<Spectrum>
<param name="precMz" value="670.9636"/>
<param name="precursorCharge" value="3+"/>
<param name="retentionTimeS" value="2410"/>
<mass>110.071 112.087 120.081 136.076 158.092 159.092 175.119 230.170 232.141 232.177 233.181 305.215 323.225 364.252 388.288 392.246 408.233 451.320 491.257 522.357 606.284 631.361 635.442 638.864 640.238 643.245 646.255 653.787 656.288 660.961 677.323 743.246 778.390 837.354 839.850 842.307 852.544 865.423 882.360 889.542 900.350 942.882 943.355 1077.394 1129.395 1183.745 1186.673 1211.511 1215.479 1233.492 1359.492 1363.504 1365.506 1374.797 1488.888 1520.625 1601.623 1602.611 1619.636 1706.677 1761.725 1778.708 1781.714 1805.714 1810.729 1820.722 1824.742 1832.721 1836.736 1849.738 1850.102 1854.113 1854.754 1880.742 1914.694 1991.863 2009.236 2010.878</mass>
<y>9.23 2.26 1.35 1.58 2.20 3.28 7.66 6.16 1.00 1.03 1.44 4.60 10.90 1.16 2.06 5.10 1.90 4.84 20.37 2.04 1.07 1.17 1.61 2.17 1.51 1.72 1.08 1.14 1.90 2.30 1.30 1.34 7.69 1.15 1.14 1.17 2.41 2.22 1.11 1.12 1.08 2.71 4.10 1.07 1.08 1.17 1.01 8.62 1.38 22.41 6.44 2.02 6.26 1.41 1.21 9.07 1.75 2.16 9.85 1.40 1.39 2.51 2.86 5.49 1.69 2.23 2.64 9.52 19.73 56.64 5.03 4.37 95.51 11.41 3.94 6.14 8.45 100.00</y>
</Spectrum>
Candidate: not identified

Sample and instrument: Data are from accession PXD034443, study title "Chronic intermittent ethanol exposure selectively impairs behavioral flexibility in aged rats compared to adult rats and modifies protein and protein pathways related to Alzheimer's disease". Organism: Rattus norvegicus. Experimental condition: material: hippocampus; time: young adult (8 weeks old at start); tmt mix: ethanol gavage and water gavage rats; fraction: 14. Digestion was done with trypsin. Instrument for these spectra: Q Exactive HF.